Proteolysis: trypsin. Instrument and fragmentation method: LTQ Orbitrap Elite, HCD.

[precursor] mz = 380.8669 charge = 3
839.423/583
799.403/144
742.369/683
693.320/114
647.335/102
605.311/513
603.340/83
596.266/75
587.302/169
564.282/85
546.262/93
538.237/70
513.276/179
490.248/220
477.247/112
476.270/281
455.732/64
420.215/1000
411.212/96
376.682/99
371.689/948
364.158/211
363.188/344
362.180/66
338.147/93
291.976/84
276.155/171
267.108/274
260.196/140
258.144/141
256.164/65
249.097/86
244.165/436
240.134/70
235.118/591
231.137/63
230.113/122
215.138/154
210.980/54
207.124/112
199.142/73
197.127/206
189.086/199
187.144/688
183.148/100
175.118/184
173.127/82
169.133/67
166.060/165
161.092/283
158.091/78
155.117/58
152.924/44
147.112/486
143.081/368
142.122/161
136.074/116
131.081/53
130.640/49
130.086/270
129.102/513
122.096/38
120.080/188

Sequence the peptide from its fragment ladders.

Since the precursor at m/z 380.8669 has charge 3+, its neutral mass is 1139.579 Da.

y series | from C-terminus | start H2O + H+ (19.018):
y1 147.112: +128.094 = K
y2 276.155: +129.043 = E
y3 363.188: +87.033 = S
y4 476.270: +113.082 = L/I
y5 605.311: +129.041 = E
y6 742.369: +137.058 = H
y7 839.423: +97.054 = P
Last y -> MH+ (whole peptide): 301.16 = a gap, not read here

Sequence with mass gaps: [301.16 Da]PHELSEK. L = Leu or Ile.

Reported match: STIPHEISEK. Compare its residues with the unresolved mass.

Gap 301.16 -> STI (301.164)
Whole peptide: calculated 1139.582 Da, measured 1139.579.

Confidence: 99%
Fragment ions: 147.112 = y1 +K, 276.155 = y2 +E, 363.188 = y3 +S, 476.270 = y4 +I, 605.311 = y5 +E, 742.369 = y6 +H, 371.689 = y6²⁺, 839.423 = y7 +P, 420.215 = y7²⁺, 189.086 = b2 +ST, 129.102 = y1-H2O, 130.086 = y1-NH3, 258.144 = y2-H2O, 587.302 = y5-H2O, 411.212 = y7-H2O²⁺, 161.092 = a2, 187.144 = TI-CO internal, 197.127 = TI-H2O internal, 207.124 = PH-CO internal, 215.138 = TI internal, 235.118 = PH internal, 249.097 = HE-H2O internal, 267.108 = HE internal, 364.158 = PHE internal, 477.247 = IPHE internal, 693.320 = PHEISE internal